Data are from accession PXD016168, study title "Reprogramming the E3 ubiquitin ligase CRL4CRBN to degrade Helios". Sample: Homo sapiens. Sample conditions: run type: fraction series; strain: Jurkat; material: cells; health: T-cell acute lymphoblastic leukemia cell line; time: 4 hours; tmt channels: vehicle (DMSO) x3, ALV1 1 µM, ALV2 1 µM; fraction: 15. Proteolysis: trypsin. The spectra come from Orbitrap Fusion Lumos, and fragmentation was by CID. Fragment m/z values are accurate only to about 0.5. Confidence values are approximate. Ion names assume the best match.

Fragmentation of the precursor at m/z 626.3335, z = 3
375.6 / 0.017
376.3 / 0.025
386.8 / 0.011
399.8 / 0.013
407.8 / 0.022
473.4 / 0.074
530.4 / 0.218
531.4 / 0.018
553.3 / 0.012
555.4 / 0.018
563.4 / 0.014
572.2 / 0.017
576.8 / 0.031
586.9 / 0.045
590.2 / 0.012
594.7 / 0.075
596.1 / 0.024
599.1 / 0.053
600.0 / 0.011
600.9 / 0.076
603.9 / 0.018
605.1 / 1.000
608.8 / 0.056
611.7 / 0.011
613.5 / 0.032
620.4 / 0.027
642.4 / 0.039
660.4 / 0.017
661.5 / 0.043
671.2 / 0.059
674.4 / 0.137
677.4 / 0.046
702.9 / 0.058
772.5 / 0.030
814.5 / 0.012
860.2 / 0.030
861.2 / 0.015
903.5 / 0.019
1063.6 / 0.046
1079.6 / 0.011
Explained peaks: 376.3 = y1; 407.8 = y5^2+; 473.4 = y2; 530.4 = y3; 531.4 = y3 iso1; 600.9 = b8^2+; 620.4 = parent-H2O^3+; 674.4 = b9^2+; 677.4 = y4; 702.9 = b10^2+; 772.5 = b5; 903.5 = b6; 1063.6 = b7
Proposed sequence: (+229.16)-TQLVTMC(+57.02)HM(+15.99)GPK(+229.16)
Reliability: 0.98
Competing matches: none
Mods: a TMT 6/10/11-plex tag on the N-terminus, carbamidomethylation on C7, oxidation on M9 and a TMT 6/10/11-plex tag on K12 | Elemental formula: C74[13C]8H139N19[15N]2O22S3 | Explained intensity: 32% | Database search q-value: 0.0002 | Protein: Transcription elongation factor SPT6 (SUPT6H, Q7KZ85) | Residues: 1015-1026 | Organism: Homo sapiens | Neutral mass: 1875.979 Da | Order not fixed by the main ion series: T1-T5